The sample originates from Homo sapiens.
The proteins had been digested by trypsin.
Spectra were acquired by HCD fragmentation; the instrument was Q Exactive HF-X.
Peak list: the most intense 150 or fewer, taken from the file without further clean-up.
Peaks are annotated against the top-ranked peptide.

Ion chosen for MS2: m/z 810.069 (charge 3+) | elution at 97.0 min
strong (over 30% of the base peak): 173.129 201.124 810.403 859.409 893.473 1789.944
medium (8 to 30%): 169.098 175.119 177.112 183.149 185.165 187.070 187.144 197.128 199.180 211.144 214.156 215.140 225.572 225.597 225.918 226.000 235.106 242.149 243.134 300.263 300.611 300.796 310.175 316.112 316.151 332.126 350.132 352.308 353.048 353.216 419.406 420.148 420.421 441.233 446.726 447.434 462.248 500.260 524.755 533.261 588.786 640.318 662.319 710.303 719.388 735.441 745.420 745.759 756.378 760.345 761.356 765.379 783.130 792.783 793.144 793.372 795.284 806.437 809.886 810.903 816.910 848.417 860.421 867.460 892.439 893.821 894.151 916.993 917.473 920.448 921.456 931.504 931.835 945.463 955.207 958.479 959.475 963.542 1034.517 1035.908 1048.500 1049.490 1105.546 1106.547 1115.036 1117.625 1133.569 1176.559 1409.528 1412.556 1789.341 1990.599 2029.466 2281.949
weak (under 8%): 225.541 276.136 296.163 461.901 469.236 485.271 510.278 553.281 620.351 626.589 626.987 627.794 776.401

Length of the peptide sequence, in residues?
It has 21 residues.

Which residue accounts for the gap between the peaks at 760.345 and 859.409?
The residue mass of valine (V) is 99.068, which matches the gap of 99.064.

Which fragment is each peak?
y_4+ (500.260); y_6+ (760.345); y_7+ (859.409); y_8+ (958.479); y_9+ (1105.546); y_9++ (553.281); y_15+ (1789.944); b_2+ (201.124); b_3+ (316.151); b_7+ (710.303); b_9+ (920.448); b_10+ (1048.500); b_10++ (524.755); b_11+ (1176.559); b_11++ (588.786); b_12++ (662.319); a_2+ (173.129); y_6+ isotope (761.356); b_9+ isotope (921.456); y_8+ isotope (959.475); y_9+ isotope (1106.547)

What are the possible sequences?
SLDADHAPLQQFFVVMEHCLK 0.90

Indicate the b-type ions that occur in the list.
b2, b3, b7, b9, b10, b11 and b12.

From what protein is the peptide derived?
RUN and FYVE domain-containing protein 1 (RUFY1, Q96T51), residues 137 to 157.